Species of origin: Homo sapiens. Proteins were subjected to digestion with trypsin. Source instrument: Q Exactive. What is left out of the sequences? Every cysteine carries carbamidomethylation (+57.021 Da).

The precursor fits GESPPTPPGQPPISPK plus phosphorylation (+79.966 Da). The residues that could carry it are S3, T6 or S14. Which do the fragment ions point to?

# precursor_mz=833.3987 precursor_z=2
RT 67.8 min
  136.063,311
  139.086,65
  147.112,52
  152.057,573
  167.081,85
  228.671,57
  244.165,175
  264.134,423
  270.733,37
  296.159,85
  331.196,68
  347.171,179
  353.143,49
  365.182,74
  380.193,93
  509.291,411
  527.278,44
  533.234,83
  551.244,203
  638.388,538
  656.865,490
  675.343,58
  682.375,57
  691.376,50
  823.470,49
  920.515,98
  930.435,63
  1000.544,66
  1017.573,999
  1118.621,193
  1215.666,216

ion(s): y13++ at 656.865, y11 at 1118.621 and y12 at 1215.666 | fits: S3 | does not fit: T6. Ion(s) y6 at 638.388, y13++ at 656.865 and y10 at 1017.573: match for S3, no match for S14. The modification resides on S3; written in full, GES(+79.97)PPTPPGQPPISPK.

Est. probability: 0.99
Ions assigned: 147.11: y1, 244.17: y2, 296.16: internal-PPT, 331.20: y3, 353.14: b4-H3PO4, 380.19: internal-PPGQ, 509.29: y10++, 551.24: b6-H3PO4, 638.39: y6, 656.87: y13++, 691.38: y14-H3PO4++, 823.47: y8, 920.52: y9, 930.44: b10-H3PO4, 1000.54: y10-NH3, 1017.57: y10, 1118.62: y11, 1215.67: y12